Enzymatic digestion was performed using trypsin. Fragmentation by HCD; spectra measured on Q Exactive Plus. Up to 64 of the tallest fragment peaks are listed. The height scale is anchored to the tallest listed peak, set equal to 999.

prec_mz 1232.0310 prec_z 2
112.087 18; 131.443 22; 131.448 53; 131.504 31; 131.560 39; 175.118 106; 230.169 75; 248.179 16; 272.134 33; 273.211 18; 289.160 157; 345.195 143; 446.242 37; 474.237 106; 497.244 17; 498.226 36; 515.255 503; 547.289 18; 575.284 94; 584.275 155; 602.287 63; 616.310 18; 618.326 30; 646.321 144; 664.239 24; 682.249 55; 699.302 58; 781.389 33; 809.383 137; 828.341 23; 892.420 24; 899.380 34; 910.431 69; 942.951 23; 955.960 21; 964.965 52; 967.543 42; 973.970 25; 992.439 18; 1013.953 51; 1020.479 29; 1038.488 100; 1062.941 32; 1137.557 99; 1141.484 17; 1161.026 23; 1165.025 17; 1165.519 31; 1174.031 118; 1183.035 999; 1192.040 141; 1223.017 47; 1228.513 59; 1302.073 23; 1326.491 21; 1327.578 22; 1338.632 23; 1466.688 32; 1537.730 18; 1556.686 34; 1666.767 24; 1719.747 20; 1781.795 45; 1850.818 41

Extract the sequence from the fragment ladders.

A precursor at m/z 1232.0310 with charge 2+ means a neutral mass of 2462.047 Da.

Reading from the C-terminal end, the y series starts at water plus a proton (19.018):
y1 175.118: +156.100 = R
y2 289.160: +114.042 = N
y4 515.255: +226.095 = a gap that could be E + P
y5 682.249: +166.994 = S(+79.97)
y? 1326.491: +644.242 = a stretch of undetermined residues
What is left from the last y ion to MH+: 1136.56 = a stretch of undetermined residues

Stepping through the b ions from the N-terminus, beginning from a proton (1.007):
b1 345.195: +344.188 = D with the terminal +229.16
b2 474.237: +129.042 = E
b3 575.284: +101.047 = T
b4 646.321: +71.037 = A
b5 809.383: +163.062 = Y
b6 910.431: +101.048 = T
b7 1038.488: +128.057 = Q
b8 1137.557: +99.069 = V
b10 1338.632: +201.075 = a gap that could be N + S
b11 1466.688: +128.056 = Q
b12 1537.730: +71.042 = A
b13 1666.767: +129.037 = E
b14 1781.795: +115.028 = D

That gives [TMT6plex]-DETAYTQV<gap 201.075>QAEDS[Phospho]<gap 226.095>NR; these steps do not settle the rest.

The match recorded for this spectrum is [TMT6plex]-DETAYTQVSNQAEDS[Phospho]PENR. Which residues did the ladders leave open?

Gap 201.075 -> SN (201.075)
Gap 226.095 -> PE (226.095)
Total: 2462.044 Da calculated, 2462.047 Da from the precursor.

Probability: 0.99
Peak identities: {"precursor-H3PO4++": 1183.04, "y4": 515.26, "y2": 289.16, "y5-H3PO4": 584.28, "b4": 646.32, "b1": 345.20, "b5": 809.38, "b2": 474.24, "y1": 175.12, "b7": 1038.49, "b8": 1137.56, "b3": 575.28, "cleaved tag": 230.17, "b6": 910.43, "y11-H3PO4": 1228.51, "y6-H3PO4": 699.30, "y5": 682.25, "precursor-H2O++": 1223.02, "b14": 1781.80, "b15-H3PO4": 1850.82, "a2": 446.24, "y4-NH3": 498.23, "y8-H3PO4": 899.38, "y14-H3PO4": 1556.69, "y2-NH3": 272.13, "a5": 781.39, "b11": 1466.69, "a4": 618.33, "b7-H2O": 1020.48, "b6-H2O": 892.42, "y5-H2O": 664.24, "b13": 1666.77, "y7-H3PO4": 828.34, "b10": 1338.63, "y12-H3PO4": 1327.58, "y11": 1326.49, "y15-H3PO4": 1719.75, "R-NH3 immonium": 112.09, "a3": 547.29, "b12": 1537.73, "y4-H2O": 497.24, "y10-H3PO4": 1141.48}